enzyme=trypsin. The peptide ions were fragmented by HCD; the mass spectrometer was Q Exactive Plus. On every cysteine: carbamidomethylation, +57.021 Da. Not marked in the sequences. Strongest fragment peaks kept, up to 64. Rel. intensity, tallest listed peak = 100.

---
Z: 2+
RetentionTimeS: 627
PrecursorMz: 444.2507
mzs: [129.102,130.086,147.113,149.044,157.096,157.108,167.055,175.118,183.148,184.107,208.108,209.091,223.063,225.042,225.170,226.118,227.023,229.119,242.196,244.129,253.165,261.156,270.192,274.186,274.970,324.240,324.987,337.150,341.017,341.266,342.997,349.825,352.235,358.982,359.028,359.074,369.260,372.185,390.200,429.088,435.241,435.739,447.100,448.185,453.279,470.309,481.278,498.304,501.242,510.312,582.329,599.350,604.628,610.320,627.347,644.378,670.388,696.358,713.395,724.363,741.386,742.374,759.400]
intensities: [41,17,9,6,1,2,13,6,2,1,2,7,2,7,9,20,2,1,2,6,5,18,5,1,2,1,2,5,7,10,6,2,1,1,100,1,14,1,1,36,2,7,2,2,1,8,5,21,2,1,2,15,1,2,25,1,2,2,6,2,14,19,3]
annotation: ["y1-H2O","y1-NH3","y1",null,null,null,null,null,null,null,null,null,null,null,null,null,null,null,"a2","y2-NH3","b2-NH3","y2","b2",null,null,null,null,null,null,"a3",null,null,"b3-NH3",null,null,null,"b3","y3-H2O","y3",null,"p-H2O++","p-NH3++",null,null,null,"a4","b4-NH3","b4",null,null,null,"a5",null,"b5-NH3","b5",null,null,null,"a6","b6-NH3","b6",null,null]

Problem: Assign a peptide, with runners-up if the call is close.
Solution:
* RLVEENK 0.99

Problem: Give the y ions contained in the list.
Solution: y1, y2 and y3.